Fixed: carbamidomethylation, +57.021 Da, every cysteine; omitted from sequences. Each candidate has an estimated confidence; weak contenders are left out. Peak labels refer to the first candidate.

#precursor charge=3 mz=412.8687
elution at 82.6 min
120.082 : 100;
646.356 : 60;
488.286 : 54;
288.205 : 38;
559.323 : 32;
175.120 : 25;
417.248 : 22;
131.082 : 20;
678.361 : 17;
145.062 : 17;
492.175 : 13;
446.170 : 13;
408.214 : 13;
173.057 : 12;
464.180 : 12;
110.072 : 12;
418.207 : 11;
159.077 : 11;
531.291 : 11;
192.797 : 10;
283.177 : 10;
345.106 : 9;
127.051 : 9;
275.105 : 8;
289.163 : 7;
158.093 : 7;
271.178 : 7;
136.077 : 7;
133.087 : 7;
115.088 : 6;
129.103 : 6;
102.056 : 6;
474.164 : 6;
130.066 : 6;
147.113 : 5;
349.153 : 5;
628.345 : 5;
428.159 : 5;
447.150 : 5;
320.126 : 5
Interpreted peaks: 102.06 is imm E; 120.08 is imm F; 131.08 is internal SA-CO; 145.06 is a2; 158.09 is y1-NH3; 159.08 is internal SA; 173.06 is b2; 175.12 is y1; 271.18 is y2-NH3; 288.21 is y2; 320.13 is internal N(+0.98)GF; 345.11 is b4; 417.25 is y3; 464.18 is a5; 474.16 is b5-H2O; 488.29 is y4; 492.18 is b5; 559.32 is y5; 628.35 is y6-H2O; 646.36 is y6
Suggested sequence: DGN(+0.98)GFVSAAELR
Certainty: 99%
Modifications: deamidation on N3
Formula: C52H81N15O20
Error: +4.9 ppm
Cleavages seen: 9 of 11
Protein: Calmodulin-like protein 3 (CALML3, P27482)
Residues: 96-107
Precursor neutral mass: 1235.584 Da

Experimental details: Origin (species): Homo sapiens. Sample conditions: material: saliva; clinical group: healthy; fraction: 2. Digest: trypsin. The fragments were produced by HCD.